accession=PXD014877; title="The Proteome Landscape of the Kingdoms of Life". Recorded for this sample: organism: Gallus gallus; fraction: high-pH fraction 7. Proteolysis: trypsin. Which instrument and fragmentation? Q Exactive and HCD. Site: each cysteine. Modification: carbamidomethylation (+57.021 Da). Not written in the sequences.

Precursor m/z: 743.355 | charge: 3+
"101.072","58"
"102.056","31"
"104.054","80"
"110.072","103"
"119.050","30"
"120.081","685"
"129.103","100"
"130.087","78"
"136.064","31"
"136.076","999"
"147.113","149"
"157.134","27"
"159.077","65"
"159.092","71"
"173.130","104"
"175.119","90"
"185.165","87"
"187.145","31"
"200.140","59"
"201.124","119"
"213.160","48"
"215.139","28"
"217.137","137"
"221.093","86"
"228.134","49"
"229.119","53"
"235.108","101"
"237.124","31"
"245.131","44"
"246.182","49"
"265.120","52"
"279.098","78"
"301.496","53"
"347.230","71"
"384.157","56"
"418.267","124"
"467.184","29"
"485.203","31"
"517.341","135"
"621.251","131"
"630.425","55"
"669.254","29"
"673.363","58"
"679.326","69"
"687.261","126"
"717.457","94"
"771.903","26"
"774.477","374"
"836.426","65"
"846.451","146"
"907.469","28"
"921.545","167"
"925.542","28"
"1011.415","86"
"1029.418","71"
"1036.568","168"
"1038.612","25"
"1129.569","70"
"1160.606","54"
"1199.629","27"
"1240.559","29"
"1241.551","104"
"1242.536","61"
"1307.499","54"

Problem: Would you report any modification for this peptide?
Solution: No.

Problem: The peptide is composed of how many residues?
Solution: Peptide length = 21 residues.

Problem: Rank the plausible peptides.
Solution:
#1 YGYTSDPSGTYDFGSLVATVK (confidence 0.90)

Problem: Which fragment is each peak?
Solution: y1 at 147.113, y2 at 246.182, y3 at 347.230, y4 at 418.267, y5 at 517.341, y6 at 630.425, y7 at 717.457, y8 at 774.477, y9 at 921.545, y10 at 1036.568, y11 at 1199.629, b2 at 221.093, b3 at 384.157, b4 at 485.203, b6 at 687.261, b10 at 1029.418, b12 at 1307.499, y1-H2O at 129.103, y1-NH3 at 130.087, y4-NH3^2 at 201.124, b6-H2O at 669.254, b10-H2O at 1011.415, int. GT at 159.077, int. LV-CO at 185.165, int. LV at 213.160, int. YT-CO at 237.124, int. YT at 265.120, int. YD at 279.098, int. PSGTYD at 621.251, imm(F) at 120.081, imm(Y) at 136.076